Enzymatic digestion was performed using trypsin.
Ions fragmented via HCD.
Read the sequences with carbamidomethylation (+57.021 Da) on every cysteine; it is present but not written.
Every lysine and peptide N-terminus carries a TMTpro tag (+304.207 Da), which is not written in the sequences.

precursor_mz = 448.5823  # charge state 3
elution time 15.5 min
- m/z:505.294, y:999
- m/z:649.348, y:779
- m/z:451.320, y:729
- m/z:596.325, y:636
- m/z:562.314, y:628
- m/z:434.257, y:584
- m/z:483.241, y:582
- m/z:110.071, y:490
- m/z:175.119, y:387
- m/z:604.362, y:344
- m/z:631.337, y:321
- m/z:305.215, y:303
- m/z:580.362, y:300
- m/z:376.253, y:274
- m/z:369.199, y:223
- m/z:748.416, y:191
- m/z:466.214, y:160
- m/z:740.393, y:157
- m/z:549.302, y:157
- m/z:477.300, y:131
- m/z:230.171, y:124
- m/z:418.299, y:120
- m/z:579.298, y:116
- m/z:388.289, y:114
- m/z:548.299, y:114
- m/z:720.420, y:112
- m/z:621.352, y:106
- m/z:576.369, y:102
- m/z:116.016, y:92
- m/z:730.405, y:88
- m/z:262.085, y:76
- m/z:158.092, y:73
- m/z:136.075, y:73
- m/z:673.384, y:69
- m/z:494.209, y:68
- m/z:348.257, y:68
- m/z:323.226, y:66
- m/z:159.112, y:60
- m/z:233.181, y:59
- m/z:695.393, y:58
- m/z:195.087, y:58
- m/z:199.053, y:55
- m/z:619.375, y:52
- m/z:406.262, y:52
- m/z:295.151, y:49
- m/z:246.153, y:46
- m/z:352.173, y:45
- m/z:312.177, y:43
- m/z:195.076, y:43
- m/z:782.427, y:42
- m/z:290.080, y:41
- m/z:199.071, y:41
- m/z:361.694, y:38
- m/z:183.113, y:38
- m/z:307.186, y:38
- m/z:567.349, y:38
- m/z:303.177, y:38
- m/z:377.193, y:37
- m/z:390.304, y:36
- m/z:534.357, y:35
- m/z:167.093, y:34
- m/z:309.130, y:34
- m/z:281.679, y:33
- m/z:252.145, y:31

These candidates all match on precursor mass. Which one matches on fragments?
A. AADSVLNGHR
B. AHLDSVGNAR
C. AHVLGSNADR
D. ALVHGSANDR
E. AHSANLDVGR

The answer is A. b and y ions matched in the spectrum: 11 for A, 3 for B, 2 for C, 2 for D and 2 for E.

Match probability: 99%
Peak annotations: 110.071 -> imm H, 158.092 -> y1-NH3, 167.093 -> internal-GH-CO, 175.119 -> y1, 195.087 -> internal-GH, 295.151 -> y2-NH3, 305.215 -> whole tag, 309.130 -> internal-NGH, 312.177 -> y2, 348.257 -> a1, 352.173 -> y3-NH3, 369.199 -> y3, 376.253 -> b1, 466.214 -> y4-NH3, 483.241 -> y4, 562.314 -> b3, 579.298 -> y5-NH3, 596.325 -> y5, 621.352 -> a4, 631.337 -> b4-H2O, 649.348 -> b4, 695.393 -> y6, 720.420 -> a5, 730.405 -> b5-H2O, 748.416 -> b5, 782.427 -> y7